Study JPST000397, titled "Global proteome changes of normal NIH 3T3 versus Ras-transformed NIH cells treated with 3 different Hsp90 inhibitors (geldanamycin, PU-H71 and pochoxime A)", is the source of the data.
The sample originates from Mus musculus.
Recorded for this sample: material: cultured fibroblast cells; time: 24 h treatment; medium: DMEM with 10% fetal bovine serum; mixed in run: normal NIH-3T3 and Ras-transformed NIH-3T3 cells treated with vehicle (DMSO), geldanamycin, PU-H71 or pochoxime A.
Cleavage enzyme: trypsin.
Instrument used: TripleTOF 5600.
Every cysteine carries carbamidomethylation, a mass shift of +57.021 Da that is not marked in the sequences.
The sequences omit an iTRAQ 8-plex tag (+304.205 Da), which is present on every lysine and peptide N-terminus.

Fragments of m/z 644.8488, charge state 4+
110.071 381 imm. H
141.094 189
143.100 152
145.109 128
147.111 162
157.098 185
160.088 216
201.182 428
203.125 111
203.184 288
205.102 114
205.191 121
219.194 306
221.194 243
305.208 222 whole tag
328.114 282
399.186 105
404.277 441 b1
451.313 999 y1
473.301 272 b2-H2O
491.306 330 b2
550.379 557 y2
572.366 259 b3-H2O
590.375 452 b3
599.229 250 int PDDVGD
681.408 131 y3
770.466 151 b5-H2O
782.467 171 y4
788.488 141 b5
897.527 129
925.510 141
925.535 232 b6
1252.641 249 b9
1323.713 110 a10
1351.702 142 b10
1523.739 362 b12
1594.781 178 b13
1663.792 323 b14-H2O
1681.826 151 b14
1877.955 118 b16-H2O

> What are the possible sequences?
VSVPTHPDDVGDASLTMVK
Reliability: 99%
Not ruled out: none found

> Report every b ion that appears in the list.
b1, b2, b3, b5, b6, b9, b10, b12, b13 and b14.